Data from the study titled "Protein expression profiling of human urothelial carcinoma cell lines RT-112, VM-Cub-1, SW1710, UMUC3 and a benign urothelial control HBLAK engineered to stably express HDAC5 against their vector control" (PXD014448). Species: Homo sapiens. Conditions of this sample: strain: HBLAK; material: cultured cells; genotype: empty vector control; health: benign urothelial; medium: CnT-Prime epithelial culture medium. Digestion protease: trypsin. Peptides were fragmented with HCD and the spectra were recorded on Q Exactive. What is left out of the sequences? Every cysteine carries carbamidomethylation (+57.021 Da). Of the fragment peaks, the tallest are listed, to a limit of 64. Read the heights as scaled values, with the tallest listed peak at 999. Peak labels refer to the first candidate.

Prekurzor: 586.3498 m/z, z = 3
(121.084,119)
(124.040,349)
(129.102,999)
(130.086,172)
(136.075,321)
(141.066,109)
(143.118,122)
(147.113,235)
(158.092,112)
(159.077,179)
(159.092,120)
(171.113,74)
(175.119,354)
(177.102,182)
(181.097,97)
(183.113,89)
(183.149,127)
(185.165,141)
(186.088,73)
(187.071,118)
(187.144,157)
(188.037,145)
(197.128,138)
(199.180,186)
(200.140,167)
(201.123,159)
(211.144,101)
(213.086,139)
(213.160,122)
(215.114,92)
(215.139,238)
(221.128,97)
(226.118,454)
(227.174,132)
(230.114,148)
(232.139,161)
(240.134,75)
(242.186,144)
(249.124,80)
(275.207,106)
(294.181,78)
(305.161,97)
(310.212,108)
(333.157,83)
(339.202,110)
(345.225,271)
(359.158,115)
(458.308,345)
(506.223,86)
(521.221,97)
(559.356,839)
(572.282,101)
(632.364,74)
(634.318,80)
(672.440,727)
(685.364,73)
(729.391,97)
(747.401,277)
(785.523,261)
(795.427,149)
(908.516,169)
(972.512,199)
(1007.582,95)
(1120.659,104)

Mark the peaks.
  175.119 y1 +R
  232.139 y2 +G
  345.225 y3 +I
  458.308 y4 +L
  559.356 y5 +T
  672.440 y6 +L
  785.523 y7 +I
  242.186 b2 +IK
  747.401 b6
  972.512 b8 +PQ
  158.092 y1-NH3
  215.114 y2-NH3
  729.391 b6-H2O
  339.202 internal-PQI
  359.158 internal-TQE
  506.223 internal-TQEF

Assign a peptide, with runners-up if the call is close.
IKTQEFPQILTLIGR
Confidence: 0.99

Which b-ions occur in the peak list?
b2, b6 and b8.

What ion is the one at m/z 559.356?
The peak at m/z 559.356 is the ion y5, which here means the last 5 residues (TLIGR), charge 1+.

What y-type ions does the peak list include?
y1, y2, y3, y4, y5, y6 and y7.

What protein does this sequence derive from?
Endoplasmic reticulum aminopeptidase 1 (ERAP1, Q9NZ08), residues 827 to 841.